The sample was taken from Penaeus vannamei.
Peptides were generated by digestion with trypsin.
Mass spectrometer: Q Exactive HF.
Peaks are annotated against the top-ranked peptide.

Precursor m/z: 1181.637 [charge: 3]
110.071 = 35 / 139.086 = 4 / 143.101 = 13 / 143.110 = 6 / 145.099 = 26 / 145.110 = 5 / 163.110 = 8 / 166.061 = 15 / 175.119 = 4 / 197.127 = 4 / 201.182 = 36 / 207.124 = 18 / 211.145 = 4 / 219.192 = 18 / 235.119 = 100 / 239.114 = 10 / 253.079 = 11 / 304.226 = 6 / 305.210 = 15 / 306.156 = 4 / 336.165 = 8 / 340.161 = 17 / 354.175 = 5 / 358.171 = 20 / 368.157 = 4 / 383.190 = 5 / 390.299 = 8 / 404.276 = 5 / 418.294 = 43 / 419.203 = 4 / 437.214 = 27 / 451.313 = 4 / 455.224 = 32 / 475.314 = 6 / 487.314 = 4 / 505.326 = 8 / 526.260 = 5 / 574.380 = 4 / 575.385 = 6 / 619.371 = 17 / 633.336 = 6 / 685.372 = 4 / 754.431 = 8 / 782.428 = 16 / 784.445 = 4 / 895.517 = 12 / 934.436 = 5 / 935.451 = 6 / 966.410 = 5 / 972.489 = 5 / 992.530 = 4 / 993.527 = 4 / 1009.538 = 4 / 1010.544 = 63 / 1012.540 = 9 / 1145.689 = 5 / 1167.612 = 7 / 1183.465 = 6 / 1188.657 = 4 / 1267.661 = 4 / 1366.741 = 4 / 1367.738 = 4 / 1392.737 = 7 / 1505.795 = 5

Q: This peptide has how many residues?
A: Its length is 26 residues.

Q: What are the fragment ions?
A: [(110.071, "imm H"), (197.127, "int PV"), (207.124, "int PH-28"), (211.145, "int PI"), (235.119, "int PH"), (239.114, "int HT"), (305.210, "whole tag"), (306.156, "int APH"), (336.165, "int PHT"), (340.161, "y3-18"), (358.171, "y3"), (383.190, "int PVGE"), (390.299, "a1"), (418.294, "b1"), (437.214, "y4-18"), (455.224, "y4"), (487.314, "b2-18"), (505.326, "b2"), (526.260, "y5"), (619.371, "b3"), (633.336, "int PVGELH"), (782.428, "b4"), (895.517, "b5"), (972.489, "b14^2+"), (992.530, "b6-18"), (993.527, "b6-17"), (1010.544, "b6"), (1167.612, "y11"), (1188.657, "b15^2+"), (1392.737, "b10"), (1505.795, "b11")]

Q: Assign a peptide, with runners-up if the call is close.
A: [+304.2054]-LSNYLDPVGELHWDK[+304.2054]PIVQGFAPHTT [99%]

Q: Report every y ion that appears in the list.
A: y3, y4, y5 and y11.

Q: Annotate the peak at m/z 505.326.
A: At m/z 505.326 the ion is b2, which denotes the first 2 residues (LS), charge 1+.

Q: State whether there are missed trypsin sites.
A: Zero missed sites.

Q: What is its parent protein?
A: Hemocyanin subunit L2 (C7M84_018733, A0A423SGU8), residues 919 to 944; number of other genes with the same peptide: 9.